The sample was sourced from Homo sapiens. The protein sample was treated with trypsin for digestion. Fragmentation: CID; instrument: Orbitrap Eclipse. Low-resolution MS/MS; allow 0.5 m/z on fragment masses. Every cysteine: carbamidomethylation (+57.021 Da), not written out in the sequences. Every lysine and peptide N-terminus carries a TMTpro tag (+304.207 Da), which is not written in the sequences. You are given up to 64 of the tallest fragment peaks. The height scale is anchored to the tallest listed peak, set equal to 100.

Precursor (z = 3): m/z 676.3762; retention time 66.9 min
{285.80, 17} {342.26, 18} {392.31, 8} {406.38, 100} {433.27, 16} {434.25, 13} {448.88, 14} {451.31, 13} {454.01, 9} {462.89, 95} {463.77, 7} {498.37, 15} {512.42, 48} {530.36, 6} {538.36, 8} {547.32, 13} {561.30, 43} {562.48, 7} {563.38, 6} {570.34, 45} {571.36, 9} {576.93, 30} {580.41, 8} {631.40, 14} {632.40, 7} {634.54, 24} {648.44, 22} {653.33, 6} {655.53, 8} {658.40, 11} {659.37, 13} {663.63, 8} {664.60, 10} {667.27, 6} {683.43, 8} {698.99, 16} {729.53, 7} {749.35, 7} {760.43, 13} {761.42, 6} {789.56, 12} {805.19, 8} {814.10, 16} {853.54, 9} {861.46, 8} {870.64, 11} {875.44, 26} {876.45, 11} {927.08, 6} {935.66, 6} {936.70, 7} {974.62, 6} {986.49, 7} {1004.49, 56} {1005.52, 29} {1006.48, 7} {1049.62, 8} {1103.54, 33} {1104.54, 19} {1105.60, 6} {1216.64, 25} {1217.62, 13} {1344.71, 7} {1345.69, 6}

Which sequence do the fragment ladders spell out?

Precursor neutral mass is 2026.107 Da (m/z 676.3762, charge state 3+).

y series read C-terminus first; origin at water plus a proton (19.018):
y? 530.36: +511.34 = an open gap
y? 631.40: +101.04 = T
y? 760.43: +129.03 = E
y? 875.44: +115.01 = D
y? 1004.49: +129.05 = E
y? 1103.54: +99.05 = V
y? 1216.64: +113.10 = L/I
y? 1344.71: +128.07 = Q
Gap from the last y ion to MH+: 682.40 = an open gap

b fragments, read from the N-terminus, starting with one proton (1.007):
b1 433.27: +432.26 = Q with the terminal +304.21
b2 570.34: +137.07 = H
b3 683.43: +113.09 = L/I

The steps fix QHLQLVEDET[gap 511.34], where a mass stands for residues that they leave open. L stands for leucine or isoleucine, which have the same mass.

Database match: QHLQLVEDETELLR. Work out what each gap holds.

511.34 Da is ELLR, whose residues add up to 511.312.
Peptide mass: 2026.102 Da (calculated).

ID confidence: 99%
Interpreted peaks: 285.80: b2(2+), 342.26: b3(2+), 406.38: b4(2+), 433.27: b1, 462.89: b5(2+), 512.42: b6(2+), 530.36: y4, 570.34: b2, 571.36: b2 13C, 576.93: b7(2+), 631.40: y5, 632.40: y5 13C, 634.54: b8(2+), 655.53: a3, 683.43: b3, 698.99: b9(2+), 729.53: y12(2+), 749.35: b10(2+), 760.43: y6, 761.42: y6 13C, 814.10: b11(2+), 861.46: b12-H2O(2+), 870.64: b12(2+), 875.44: y7, 876.45: y7 13C, 927.08: b13(2+), 986.49: y8-H2O, 1004.49: y8, 1005.52: y8 13C, 1103.54: y9, 1104.54: y9 13C, 1216.64: y10, 1217.62: y10 13C, 1344.71: y11, 1345.69: y11 13C